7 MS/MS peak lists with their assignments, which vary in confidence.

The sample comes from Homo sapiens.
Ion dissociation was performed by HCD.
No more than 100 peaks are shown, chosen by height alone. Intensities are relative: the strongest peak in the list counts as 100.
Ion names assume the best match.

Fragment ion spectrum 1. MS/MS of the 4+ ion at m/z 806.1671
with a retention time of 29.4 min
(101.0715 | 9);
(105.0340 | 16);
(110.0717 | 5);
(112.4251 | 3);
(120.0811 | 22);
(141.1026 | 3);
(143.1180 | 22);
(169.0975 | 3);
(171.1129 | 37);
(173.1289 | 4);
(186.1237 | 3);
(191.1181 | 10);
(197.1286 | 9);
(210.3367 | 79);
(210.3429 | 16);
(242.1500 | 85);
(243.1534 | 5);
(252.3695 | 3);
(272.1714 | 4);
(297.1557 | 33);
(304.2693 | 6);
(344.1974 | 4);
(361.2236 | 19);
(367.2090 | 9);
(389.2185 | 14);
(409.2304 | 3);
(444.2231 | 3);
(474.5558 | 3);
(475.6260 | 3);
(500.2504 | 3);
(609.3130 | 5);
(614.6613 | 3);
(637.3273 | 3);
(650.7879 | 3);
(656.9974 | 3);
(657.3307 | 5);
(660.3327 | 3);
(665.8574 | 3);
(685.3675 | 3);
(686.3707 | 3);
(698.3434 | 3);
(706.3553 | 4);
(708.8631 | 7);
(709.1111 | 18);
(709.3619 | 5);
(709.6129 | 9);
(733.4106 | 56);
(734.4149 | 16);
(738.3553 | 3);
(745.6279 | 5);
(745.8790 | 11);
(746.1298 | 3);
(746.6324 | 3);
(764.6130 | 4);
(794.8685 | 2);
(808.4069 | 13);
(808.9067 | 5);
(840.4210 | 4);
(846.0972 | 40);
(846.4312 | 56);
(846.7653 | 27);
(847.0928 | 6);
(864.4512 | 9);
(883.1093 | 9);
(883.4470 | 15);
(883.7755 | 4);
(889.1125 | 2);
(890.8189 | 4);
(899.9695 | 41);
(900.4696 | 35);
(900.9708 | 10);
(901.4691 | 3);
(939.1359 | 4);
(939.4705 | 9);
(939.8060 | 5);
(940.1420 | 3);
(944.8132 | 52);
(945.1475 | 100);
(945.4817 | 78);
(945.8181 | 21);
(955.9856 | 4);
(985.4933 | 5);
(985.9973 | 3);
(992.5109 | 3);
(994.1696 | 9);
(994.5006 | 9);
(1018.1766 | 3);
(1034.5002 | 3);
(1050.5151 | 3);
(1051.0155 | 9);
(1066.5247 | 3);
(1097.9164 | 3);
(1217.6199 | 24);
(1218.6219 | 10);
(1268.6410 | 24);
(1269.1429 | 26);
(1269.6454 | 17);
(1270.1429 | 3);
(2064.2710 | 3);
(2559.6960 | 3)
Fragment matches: 272.1714: y2, 409.2304: y3, 733.4106: y6, 367.2090: y6++, 864.4512: y7, 992.5109: y8, 1217.6199: y10, 609.3130: y10++, 665.8574: y11++, 899.9695: y15++, 1268.6410: y21++, 846.0972: y21+++, 944.8132: y24+++, 745.6279: y25++++, 171.1129: b2, 242.1500: b3, 389.2185: b4, 685.3675: b7, 143.1180: a2, 361.2236: a4, 141.1026: internal PA-CO, 169.0975: internal PA, 197.1286: internal PV, 297.1557: internal PAQ, 444.2231: internal FPAQ, 738.3553: internal PQQQQQ, 101.0715: Imm-Q, 110.0717: Imm-H, 120.0811: Imm-F, 243.1534: b3 13C, 686.3707: b7 13C, 734.4149: y6 13C, 745.8790: y25++++ 13C, 746.1298: y25++++ 13C2, 846.4312: y21+++ 13C, 846.7653: y21+++ 13C2, 847.0928: y21+++ 13C3, 900.4696: y15++ 13C, 900.9708: y15++ 13C2, 901.4691: y15++ 13C3, 945.1475: y24+++ 13C, 945.4817: y24+++ 13C2, 945.8181: y24+++ 13C3, 1218.6219: y10 13C, 1269.1429: y21++ 13C, 1269.6454: y21++ 13C2, 1270.1429: y21++ 13C3
Hits:
- GLAFPAQPQQQQQPPHHLPQQMPVQHPR as its M+1 isotope | 0.90
Theoretical neutral mass: 3219.6261 Da
From protein: Transcription factor Jun (JUN, P05412)

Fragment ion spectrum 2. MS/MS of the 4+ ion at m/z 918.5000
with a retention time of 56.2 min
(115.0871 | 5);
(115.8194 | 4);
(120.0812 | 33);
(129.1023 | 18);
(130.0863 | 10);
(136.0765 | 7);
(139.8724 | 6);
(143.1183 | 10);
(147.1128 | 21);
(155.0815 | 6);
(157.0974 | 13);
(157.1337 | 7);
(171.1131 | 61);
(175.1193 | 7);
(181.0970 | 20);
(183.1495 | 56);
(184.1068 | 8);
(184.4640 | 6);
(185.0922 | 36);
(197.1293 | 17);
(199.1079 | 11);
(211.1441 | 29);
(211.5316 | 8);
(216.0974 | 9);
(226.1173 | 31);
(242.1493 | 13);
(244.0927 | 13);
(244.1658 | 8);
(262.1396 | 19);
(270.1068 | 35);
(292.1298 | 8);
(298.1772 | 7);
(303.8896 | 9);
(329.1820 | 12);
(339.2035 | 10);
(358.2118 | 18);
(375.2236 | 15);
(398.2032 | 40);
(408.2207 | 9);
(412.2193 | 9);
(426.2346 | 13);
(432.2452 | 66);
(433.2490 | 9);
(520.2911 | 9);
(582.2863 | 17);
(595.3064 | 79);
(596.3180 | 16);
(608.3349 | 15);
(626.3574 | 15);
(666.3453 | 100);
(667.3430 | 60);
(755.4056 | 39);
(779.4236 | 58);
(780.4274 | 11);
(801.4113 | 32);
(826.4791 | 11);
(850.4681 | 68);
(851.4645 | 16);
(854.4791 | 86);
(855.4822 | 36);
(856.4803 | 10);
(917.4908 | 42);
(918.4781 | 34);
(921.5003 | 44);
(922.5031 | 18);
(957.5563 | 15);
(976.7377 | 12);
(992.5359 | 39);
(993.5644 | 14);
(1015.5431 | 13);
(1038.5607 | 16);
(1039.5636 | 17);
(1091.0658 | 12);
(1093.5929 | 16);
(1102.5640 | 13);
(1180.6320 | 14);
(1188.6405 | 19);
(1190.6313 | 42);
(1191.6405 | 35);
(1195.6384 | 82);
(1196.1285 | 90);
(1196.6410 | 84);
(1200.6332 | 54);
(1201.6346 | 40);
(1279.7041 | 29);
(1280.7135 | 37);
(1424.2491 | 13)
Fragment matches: 147.1128: y1, 262.1396: y2, 375.2236: y3, 432.2452: y4, 595.3064: y5, 666.3453: y6, 779.4236: y7, 850.4681: y8, 921.5003: y9, 992.5359: y10, 1093.5929: y11, 1190.6313: y12, 216.0974: b2, 801.4113: b7, 129.1023: y1-H2O, 130.0863: y1-NH3, 244.0927: internal DAG, 292.1298: internal AYG, 412.2193: internal PTAAA, 136.0765: Imm-Y, 433.2490: y4 13C, 667.3430: y6 13C, 780.4274: y7 13C, 851.4645: y8 13C, 922.5031: y9 13C, 1191.6405: y12 13C
Hits:
- SQRQ[Deamidated]ATKDAGTITGLNVLRIINEPTAAAIAYGLDK | 0.25
- SQRQATKDAGTITGLN[Deamidated]VLRIINEPTAAAIAYGLDK | 0.25
- SQRQATKDAGTITGLNVLRIIN[Deamidated]EPTAAAIAYGLDK | 0.25
- SQ[Deamidated]RQATKDAGTITGLNVLRIINEPTAAAIAYGLDK | 0.05
From protein: Heat shock-related 70 kDa protein 2 (HSPA2, P54652)

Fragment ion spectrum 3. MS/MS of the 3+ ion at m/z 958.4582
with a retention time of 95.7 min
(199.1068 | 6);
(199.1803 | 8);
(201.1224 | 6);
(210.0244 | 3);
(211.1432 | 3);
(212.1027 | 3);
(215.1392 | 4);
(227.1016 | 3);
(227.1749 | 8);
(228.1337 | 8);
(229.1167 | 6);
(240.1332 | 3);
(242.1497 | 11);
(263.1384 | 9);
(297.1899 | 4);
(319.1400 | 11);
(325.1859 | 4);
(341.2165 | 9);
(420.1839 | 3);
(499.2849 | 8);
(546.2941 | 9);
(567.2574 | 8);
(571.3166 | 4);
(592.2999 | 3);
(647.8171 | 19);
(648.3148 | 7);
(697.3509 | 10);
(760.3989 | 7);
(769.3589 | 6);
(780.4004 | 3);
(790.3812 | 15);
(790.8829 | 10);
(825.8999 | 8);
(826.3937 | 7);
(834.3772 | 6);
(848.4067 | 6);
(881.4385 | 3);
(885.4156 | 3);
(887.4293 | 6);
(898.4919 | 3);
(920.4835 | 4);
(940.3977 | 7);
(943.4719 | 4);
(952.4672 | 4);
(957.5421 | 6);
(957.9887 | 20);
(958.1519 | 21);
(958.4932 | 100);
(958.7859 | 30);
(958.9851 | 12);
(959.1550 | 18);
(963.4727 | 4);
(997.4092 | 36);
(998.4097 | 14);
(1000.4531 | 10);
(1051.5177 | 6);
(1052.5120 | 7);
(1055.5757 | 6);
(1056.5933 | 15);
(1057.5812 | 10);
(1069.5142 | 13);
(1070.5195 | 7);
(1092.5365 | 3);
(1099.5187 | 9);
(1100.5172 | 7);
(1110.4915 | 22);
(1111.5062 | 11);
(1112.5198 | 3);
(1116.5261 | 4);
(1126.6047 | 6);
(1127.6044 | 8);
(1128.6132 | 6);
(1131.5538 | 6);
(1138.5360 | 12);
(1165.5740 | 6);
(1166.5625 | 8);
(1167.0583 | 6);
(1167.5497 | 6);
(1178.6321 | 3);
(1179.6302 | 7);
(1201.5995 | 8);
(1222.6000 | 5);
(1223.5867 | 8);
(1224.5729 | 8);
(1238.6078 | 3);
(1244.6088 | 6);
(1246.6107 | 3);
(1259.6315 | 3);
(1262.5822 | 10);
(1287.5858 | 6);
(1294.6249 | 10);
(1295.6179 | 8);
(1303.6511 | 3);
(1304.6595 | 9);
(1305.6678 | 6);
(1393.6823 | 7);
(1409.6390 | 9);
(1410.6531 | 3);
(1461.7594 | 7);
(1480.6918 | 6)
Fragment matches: 319.1400: y2, 420.1839: y3, 567.2574: y4, 940.3977: y7, 997.4092: y8, 1110.4915: y9, 1223.5867: y10, 1409.6390: y12, 1480.6918: y13, 227.1749: b2, 1069.5142: b9, 1166.5625: b10, 1294.6249: b11, 647.8171: b11++, 1393.6823: b12, 697.3509: b12++, 790.3812: b14++, 825.8999: b15++, 1051.5177: b9-H2O, 199.1803: a2, 952.4672: precursor-H2O+++, 325.1859: internal PQV, 648.3148: b11++ 13C, 790.8829: b14++ 13C, 998.4097: y8 13C, 1052.5120: b9-H2O 13C, 1070.5195: b9 13C, 1295.6179: b11 13C, 1410.6531: y12 13C
Hits:
- LLEM[Oxidation]NLMHAPQVADAILGNQMFTHY | 0.50
- LLEMNLM[Oxidation]HAPQVADAILGNQMFTHY | 0.45
From protein: Clathrin heavy chain 1 (CLTC, Q00610)

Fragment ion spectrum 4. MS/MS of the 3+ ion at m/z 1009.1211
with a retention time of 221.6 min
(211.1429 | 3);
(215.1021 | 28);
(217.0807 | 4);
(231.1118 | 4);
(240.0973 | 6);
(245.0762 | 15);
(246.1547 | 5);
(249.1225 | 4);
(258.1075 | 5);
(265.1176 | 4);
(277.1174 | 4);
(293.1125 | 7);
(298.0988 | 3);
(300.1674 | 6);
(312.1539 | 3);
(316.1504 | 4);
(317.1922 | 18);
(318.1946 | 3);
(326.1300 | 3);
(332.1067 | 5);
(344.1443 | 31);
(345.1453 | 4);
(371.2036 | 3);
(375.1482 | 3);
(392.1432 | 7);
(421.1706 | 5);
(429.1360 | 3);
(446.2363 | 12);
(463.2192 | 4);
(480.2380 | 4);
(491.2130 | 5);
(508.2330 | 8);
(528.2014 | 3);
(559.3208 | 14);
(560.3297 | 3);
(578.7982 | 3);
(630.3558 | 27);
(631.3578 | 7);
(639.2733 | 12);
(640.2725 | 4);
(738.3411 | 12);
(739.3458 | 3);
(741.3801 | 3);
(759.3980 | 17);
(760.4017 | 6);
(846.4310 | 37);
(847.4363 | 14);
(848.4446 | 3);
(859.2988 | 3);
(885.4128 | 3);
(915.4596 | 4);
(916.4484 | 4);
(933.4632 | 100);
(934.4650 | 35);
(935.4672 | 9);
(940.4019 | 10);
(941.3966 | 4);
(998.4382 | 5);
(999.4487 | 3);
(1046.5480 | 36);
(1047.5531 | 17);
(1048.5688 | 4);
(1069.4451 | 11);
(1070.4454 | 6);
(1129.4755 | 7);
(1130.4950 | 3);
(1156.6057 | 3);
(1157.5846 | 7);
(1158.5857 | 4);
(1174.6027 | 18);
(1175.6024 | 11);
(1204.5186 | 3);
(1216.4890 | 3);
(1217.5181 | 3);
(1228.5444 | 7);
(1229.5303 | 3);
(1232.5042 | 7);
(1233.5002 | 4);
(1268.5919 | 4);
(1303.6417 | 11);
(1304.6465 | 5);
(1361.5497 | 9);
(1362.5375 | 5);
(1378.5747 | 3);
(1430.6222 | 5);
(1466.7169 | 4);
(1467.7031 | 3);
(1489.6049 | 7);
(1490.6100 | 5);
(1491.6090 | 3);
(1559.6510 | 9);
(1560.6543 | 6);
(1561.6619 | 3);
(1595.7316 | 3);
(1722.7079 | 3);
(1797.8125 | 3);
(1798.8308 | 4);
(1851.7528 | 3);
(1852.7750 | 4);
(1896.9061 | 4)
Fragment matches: 246.1547: y2, 317.1922: y3, 446.2363: y4, 559.3208: y5, 630.3558: y6, 759.3980: y7, 846.4310: y8, 933.4632: y9, 1046.5480: y10, 1174.6027: y11, 1303.6417: y12, 1466.7169: y13, 1595.7316: y14, 1797.8125: y16, 1896.9061: y17, 300.1674: y3-NH3, 741.3801: y7-H2O, 371.2036: y7-H2O++, 915.4596: y9-H2O, 916.4484: y9-NH3, 1156.6057: y11-H2O, 1157.5846: y11-NH3, 578.7982: y11-H2O++, 211.1429: internal PL, 217.0807: internal SE, 240.0973: internal EQ-H2O, 245.0762: internal DE, 249.1225: internal EF-CO, 258.1075: internal EQ, 265.1176: internal EY-CO, 277.1174: internal EF, 293.1125: internal EY, 326.1300: internal GHM, 332.1067: internal SDE, 375.1482: internal SSEA, 421.1706: internal YEQ, 318.1946: y3 13C, 631.3578: y6 13C, 760.4017: y7 13C, 847.4363: y8 13C, 848.4446: y8 13C2, 934.4650: y9 13C, 935.4672: y9 13C2, 1047.5531: y10 13C, 1158.5857: y11-NH3 13C, 1175.6024: y11 13C, 1304.6465: y12 13C, 1798.8308: y16 13C
Hits:
- [Acetyl]-DEFPLC[Carbamidomethyl]GHMVSDEYEQLSSEALEAAR | 0.90
Theoretical neutral mass: 3024.3117 Da
From protein: Large ribosomal subunit protein uL16 (RPL10, P27635)

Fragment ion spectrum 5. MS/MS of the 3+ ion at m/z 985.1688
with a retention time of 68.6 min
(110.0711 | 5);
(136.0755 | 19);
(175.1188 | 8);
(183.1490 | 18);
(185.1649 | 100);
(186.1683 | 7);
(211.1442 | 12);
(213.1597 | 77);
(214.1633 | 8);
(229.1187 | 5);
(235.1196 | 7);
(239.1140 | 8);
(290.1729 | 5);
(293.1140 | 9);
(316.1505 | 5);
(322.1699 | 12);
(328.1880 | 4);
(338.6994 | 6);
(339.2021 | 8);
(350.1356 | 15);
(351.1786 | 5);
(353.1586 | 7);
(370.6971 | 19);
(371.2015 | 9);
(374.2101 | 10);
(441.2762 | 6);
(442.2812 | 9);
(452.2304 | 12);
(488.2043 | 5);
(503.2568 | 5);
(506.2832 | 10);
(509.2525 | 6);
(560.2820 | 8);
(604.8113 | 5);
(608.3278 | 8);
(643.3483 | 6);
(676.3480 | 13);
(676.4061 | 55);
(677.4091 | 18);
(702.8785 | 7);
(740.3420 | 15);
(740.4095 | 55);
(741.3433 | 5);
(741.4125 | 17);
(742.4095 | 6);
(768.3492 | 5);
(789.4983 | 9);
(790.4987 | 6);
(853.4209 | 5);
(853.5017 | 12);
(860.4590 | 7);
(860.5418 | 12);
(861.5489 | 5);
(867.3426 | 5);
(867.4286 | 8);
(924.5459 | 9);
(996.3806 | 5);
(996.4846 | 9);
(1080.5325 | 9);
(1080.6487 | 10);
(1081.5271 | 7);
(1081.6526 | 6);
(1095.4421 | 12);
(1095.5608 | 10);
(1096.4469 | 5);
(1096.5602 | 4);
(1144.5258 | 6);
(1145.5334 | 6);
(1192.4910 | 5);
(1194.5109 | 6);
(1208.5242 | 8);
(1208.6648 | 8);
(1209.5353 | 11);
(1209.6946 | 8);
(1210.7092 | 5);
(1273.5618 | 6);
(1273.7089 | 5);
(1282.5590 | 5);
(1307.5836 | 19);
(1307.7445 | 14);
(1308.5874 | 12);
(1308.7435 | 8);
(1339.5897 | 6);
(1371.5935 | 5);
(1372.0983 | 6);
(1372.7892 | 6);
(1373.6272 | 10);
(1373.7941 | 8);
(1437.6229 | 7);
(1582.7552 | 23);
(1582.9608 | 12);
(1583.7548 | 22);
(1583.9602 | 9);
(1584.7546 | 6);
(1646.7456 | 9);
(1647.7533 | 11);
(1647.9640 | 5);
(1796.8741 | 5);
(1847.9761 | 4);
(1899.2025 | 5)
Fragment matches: 175.1188: y1, 506.2832: y4, 322.1699: y5++, 370.6971: y6++, 213.1597: b2, 441.2762: b4, 290.1729: y5-CH4SO++, 338.6994: y6-CH4SO++, 185.1649: a2, 316.1505: internal LDS, 328.1880: internal VLD, 350.1356: internal YEG, 351.1786: internal HNV, 353.1586: internal THN, 374.2101: internal PIY, 110.0711: Imm-H, 136.0755: Imm-Y, 186.1683: a2 13C, 214.1633: b2 13C, 371.2015: y6++ 13C
Hits:
- IVLDSGDGVTHNVPIYEGYALPHAIM[Oxidation]R | 0.90
Theoretical neutral mass: 2952.4804 Da

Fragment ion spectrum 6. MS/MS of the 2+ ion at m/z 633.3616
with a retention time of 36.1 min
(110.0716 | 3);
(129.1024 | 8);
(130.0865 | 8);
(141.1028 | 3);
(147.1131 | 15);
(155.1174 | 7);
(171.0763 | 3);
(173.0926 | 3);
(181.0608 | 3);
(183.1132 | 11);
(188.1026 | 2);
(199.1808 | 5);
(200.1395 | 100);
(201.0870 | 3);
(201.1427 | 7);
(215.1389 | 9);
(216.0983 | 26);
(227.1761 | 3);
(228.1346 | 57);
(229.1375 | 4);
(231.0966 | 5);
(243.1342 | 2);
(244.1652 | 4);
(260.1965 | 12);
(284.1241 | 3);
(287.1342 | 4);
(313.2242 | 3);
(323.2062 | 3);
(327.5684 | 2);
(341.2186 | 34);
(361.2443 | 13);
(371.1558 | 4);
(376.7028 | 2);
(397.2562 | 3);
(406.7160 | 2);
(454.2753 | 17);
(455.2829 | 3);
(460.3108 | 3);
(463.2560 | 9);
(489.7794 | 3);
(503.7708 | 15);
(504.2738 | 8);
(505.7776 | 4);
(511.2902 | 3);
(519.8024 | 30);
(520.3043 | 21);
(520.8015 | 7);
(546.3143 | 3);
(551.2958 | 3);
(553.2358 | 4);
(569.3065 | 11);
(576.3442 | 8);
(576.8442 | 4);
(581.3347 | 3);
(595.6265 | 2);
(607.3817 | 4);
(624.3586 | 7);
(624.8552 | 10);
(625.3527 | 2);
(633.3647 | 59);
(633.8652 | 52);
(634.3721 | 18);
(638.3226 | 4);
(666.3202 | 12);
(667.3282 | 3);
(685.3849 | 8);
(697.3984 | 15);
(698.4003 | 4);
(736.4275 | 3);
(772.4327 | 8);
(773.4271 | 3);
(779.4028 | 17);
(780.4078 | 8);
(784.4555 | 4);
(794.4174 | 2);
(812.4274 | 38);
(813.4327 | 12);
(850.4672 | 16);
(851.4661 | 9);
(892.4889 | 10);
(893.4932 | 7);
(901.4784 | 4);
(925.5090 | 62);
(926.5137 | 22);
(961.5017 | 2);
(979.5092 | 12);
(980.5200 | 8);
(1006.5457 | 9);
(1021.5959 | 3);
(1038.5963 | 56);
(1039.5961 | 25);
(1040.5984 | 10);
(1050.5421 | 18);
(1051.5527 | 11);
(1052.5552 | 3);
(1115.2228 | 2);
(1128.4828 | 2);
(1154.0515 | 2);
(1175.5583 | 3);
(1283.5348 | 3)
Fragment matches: 147.1131: y1, 260.1965: y2, 397.2562: y3, 454.2753: y4, 569.3065: y5, 697.3984: y6, 812.4274: y7, 406.7160: y7++, 925.5090: y8, 463.2560: y8++, 1038.5963: y9, 519.8024: y9++, 576.3442: y10++, 228.1346: b2, 341.2186: b3, 503.7708: b9++, 129.1024: y1-H2O, 130.0865: y1-NH3, 551.2958: y5-H2O, 794.4174: y7-H2O, 511.2902: y9-NH3++, 323.2062: b3-H2O, 200.1395: a2, 313.2242: a3, 624.3586: precursor-H2O++, 624.8552: precursor-NH3++, 633.3647: precursor++, 199.1808: internal IL-CO, 227.1761: internal IL, 110.0716: Imm-H, 201.1427: a2 13C, 229.1375: b2 13C, 455.2829: y4 13C, 504.2738: b9++ 13C, 520.3043: y9++ 13C, 520.8015: y9++ 13C2, 576.8442: y10++ 13C, 625.3527: precursor-NH3++ 13C, 633.8652: precursor++ 13C, 634.3721: precursor++ 13C2, 698.4003: y6 13C, 813.4327: y7 13C, 926.5137: y8 13C, 1039.5961: y9 13C, 1040.5984: y9 13C2
Hits:
- NILLDKDGHIK | 0.99
Theoretical neutral mass: 1264.7139 Da
From protein: Protein kinase C theta type (PRKCQ, Q04759)

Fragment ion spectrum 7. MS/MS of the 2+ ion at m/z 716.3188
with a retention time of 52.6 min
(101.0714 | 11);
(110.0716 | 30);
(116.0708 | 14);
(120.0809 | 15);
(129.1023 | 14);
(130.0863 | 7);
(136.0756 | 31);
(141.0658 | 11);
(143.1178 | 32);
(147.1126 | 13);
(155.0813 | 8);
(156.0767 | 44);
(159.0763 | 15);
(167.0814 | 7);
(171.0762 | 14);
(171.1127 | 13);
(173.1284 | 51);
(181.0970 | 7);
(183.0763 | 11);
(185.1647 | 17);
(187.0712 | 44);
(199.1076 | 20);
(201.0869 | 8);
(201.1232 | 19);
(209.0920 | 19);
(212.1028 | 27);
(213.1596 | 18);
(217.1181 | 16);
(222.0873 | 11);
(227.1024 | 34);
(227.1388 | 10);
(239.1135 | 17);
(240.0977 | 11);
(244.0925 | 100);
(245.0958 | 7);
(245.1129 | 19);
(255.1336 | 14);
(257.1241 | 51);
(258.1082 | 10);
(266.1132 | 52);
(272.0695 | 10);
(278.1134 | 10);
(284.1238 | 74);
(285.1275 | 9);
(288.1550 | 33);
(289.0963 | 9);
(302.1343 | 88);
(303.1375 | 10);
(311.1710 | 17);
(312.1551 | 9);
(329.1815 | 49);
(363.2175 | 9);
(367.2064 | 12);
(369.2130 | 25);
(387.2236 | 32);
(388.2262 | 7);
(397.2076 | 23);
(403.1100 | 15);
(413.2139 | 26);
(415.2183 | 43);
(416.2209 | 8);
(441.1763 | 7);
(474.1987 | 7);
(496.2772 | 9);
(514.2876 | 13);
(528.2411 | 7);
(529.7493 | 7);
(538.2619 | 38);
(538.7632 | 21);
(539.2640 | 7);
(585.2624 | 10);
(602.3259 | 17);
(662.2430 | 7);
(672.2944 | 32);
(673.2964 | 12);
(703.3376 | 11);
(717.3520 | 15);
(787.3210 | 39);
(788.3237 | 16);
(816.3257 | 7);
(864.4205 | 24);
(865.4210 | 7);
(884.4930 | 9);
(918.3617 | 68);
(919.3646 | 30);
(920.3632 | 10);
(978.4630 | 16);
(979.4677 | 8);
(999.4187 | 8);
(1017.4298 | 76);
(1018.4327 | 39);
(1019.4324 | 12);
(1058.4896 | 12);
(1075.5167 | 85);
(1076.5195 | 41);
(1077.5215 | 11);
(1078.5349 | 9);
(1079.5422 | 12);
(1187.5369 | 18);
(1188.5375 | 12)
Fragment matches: 156.0767: y1, 257.1241: y2, 413.2139: y4, 528.2411: y5, 585.2624: y6, 672.2944: y7, 787.3210: y8, 918.3617: y9, 1017.4298: y10, 1187.5369: y12, 245.1129: b2, 302.1343: b3, 415.2183: b4, 514.2876: b5, 239.1135: y2-H2O, 999.4187: y10-H2O, 227.1024: b2-H2O, 284.1238: b3-H2O, 397.2076: b4-H2O, 496.2772: b5-H2O, 116.0708: a1, 217.1181: a2, 387.2236: a4, 110.0716: Imm-H, 285.1275: b3-H2O 13C, 303.1375: b3 13C, 388.2262: a4 13C, 416.2209: b4 13C, 673.2964: y7 13C, 788.3237: y8 13C, 919.3646: y9 13C, 920.3632: y9 13C2, 1018.4327: y10 13C, 1019.4324: y10 13C2, 1188.5375: y12 13C
Hits:
- [Acetyl]-TTGIVMDSGDGVTH | 0.90
Theoretical neutral mass: 1430.6348 Da
Probable second peptide in the scan: GEGLPNFDNNNIK [z=2] - 147.1126: y1, 187.0712: b2, 244.0925: b3, 602.3259: y5, 717.3520: y6, 864.4205: y7, 978.4630: y8, 1075.5167: y9